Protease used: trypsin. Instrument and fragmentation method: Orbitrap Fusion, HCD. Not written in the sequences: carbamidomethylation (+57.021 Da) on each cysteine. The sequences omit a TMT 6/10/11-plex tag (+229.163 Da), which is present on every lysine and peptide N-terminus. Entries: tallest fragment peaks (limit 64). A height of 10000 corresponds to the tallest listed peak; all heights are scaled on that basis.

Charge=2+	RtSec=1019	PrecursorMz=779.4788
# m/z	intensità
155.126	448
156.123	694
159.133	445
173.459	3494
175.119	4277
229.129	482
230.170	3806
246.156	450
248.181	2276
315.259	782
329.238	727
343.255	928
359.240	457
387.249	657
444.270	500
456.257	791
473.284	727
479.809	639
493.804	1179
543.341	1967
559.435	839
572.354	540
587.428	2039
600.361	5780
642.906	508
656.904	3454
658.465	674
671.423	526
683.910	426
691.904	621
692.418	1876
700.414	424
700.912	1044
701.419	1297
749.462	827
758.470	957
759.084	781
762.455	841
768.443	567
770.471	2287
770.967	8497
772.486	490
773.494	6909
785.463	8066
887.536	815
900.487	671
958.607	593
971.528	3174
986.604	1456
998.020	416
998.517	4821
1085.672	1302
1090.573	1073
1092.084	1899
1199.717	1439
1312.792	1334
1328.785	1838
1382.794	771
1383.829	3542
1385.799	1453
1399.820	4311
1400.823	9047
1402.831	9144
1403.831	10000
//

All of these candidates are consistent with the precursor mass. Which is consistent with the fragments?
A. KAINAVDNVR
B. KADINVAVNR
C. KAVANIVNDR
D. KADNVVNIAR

D (KADNVVNIAR). Number of matched b and y ions: 7 for A, 9 for B, 7 for C and 23 for D.

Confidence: 99%
What each peak is: 175.119: y1, 229.129: y2-17, 230.170: cleaved tag, 246.156: y2, 359.240: y3, 456.257: y4-17, 473.284: y4, 493.804: b5^2, 543.341: b6^2, 559.435: a1, 572.354: y5, 587.428: b1, 600.361: b7^2, 656.904: b8^2, 658.465: b2, 671.423: y6, 683.910: b9-17^2, 692.418: b9^2, 768.443: y7-17, 770.471: precursor-18^2, 770.967: precursor-17^2, 773.494: b3, 785.463: y7, 887.536: b4, 900.487: y8, 958.607: a5, 971.528: y9, 986.604: b5, 1085.672: b6, 1199.717: b7, 1312.792: b8, 1383.829: b9